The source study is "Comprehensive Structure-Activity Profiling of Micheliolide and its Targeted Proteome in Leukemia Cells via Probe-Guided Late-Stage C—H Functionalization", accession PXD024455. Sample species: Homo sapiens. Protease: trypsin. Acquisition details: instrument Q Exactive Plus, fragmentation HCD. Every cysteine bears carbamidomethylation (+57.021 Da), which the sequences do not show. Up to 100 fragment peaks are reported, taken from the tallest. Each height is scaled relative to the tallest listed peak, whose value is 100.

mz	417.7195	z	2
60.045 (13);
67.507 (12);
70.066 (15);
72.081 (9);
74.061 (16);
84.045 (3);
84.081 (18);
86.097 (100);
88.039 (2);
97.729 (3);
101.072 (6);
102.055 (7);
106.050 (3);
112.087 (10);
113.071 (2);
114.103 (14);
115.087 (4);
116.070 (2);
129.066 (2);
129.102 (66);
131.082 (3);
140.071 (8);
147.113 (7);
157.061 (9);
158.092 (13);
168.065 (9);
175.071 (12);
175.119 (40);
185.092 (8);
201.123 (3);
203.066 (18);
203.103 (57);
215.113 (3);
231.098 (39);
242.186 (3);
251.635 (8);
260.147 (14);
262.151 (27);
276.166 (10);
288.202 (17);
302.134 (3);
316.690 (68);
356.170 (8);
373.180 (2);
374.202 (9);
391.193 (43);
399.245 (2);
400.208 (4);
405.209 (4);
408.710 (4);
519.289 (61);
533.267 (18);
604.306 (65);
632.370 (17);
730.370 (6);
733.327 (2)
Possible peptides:
- SDIKESR	secure
Mods: none
Theoretical neutral mass: 833.4243 Da
Explained intensity: 54%
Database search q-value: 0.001
Protein's organism: Homo sapiens
Measured neutral mass: 833.424 Da
Order taken from the database: none
Identified fragments:
m/z 175.12: y1+ +R
m/z 262.15: y2+ +S
m/z 391.19: y3+ +E
m/z 519.29: y4+ +K
m/z 260.15: y4++
m/z 632.37: y5+ +I
m/z 316.69: y5++
m/z 374.20: y6++ +D
m/z 203.07: b2+ +SD
m/z 158.09: y1-NH3+
m/z 373.18: y3-H2O+
m/z 251.64: y4-NH3++
m/z 730.37: y6-NH3+
m/z 60.05: a1+
m/z 175.07: a2+
m/z 408.71: precursor-H2O++
m/z 242.19: int. IK
m/z 84.05: E-H2O immonium
m/z 84.08: K-NH3 immonium
m/z 86.10: L/I immonium
m/z 88.04: D immonium
m/z 102.06: E immonium
m/z 112.09: R-NH3 immonium